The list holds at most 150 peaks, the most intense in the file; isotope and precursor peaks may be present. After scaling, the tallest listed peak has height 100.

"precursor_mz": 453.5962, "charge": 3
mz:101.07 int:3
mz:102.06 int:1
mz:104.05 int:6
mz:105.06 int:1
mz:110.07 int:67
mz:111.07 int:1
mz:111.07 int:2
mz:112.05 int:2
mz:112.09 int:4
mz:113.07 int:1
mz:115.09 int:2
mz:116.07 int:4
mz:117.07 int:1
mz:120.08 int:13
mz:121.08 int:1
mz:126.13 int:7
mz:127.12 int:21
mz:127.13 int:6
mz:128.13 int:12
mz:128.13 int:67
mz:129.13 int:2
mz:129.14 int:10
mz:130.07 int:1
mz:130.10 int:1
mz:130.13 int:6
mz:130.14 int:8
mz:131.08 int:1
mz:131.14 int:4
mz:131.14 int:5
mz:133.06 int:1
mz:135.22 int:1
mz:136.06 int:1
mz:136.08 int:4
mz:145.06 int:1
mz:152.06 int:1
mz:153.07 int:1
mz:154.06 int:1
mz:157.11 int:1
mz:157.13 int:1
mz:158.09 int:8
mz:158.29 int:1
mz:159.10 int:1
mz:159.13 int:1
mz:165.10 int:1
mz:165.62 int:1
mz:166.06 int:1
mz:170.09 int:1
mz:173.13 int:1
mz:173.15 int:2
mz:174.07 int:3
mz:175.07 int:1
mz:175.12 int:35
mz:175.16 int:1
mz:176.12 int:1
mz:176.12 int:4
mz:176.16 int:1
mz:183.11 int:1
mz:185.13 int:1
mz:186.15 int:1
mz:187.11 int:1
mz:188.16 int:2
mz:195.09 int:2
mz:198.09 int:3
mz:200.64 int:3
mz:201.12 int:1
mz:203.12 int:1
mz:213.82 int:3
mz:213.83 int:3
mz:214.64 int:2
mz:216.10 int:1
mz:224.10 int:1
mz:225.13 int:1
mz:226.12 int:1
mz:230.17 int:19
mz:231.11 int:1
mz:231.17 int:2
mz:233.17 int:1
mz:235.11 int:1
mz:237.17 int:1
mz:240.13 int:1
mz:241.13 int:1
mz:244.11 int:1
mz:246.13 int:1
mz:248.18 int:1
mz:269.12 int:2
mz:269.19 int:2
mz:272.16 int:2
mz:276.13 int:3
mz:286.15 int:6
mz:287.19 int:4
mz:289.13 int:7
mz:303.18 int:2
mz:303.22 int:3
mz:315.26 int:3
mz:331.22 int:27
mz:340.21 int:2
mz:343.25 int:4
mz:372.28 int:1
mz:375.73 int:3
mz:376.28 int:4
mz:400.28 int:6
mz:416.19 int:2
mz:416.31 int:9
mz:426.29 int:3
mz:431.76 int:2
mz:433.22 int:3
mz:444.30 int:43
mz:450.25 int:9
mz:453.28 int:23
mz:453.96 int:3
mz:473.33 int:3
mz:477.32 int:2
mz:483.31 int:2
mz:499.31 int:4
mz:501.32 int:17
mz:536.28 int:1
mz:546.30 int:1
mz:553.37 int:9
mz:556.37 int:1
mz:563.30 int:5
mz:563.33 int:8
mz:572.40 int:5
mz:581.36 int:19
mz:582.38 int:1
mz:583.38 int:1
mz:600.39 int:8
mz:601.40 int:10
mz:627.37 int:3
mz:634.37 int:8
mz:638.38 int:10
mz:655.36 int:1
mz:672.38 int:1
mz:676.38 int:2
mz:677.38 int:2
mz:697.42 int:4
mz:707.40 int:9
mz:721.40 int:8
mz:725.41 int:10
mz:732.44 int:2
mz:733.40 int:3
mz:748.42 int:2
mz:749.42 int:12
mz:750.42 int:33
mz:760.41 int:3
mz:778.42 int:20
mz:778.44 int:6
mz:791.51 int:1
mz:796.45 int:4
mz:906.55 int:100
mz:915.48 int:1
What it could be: {"(tmt)-TLHGSALFQR": "99%"}
Modified residues: a TMT 6/10/11-plex tag on the N-terminus; Theoretical neutral mass: 1357.7669 Da; From protein: Polyribonucleotide nucleotidyltransferase 1, mitochondrial (PNPT1, Q8TCS8); Taxon: Homo sapiens; Measured neutral mass: 1357.767 Da
Identified fragments: 175.12 is y_1, 303.18 is y_2, 450.25 is y_3, 563.33 is y_4, 634.37 is y_5, 721.40 is y_6, 778.42 is y_7, 915.48 is y_8, 331.22 is b_1, 444.30 is b_2, 581.36 is b_3, 638.38 is b_4, 725.41 is b_5, 796.45 is b_6, 157.11 is y_1-H2O, 158.09 is y_1-NH3, 286.15 is y_2-NH3, 433.22 is y_3-NH3, 546.30 is y_4-NH3, 760.41 is y_7-H2O, 426.29 is b_2-H2O, 707.40 is b_5-H2O, 778.44 is b_6-H2O, 303.22 is a_1, 416.31 is a_2, 553.37 is a_3, 697.42 is a_5, 117.07 is internal GS-CO, 145.06 is internal GS, 157.13 is internal AL-CO, 185.13 is internal AL, 195.09 is internal HG, 198.09 is internal GSA-H2O, 216.10 is internal GSA, 272.16 is internal SAL, 276.13 is internal FQ, 101.07 is imm. Q, 110.07 is imm. H, 112.09 is imm. R-NH3, 120.08 is imm. F, 230.17 is cleaved tag, 126.13 is tag reporter, 127.12 is tag reporter, 127.13 is tag reporter, 128.13 is tag reporter, 128.13 is tag reporter, 129.13 is tag reporter, 129.14 is tag reporter, 130.13 is tag reporter, 130.14 is tag reporter, 131.14 is tag reporter, 131.14 is tag reporter, 111.07 is imm. H+i, 121.08 is imm. F+i, 159.10 is y_1-NH3+i, 176.12 is y_1+i, 231.17 is cleaved tag+i

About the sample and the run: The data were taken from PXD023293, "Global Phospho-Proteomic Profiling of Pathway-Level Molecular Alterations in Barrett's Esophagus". Biological source: Homo sapiens. Experimental condition: material: esophageal biopsy; multiplexed: Barrett's esophagus, paired adjacent normal and non-Barrett's control biopsies. Protease: trypsin. Data were collected on Q Exactive HF-X. Multiply charged fragments may be listed at their singly charged m/z, since the data were charge-deconvoluted.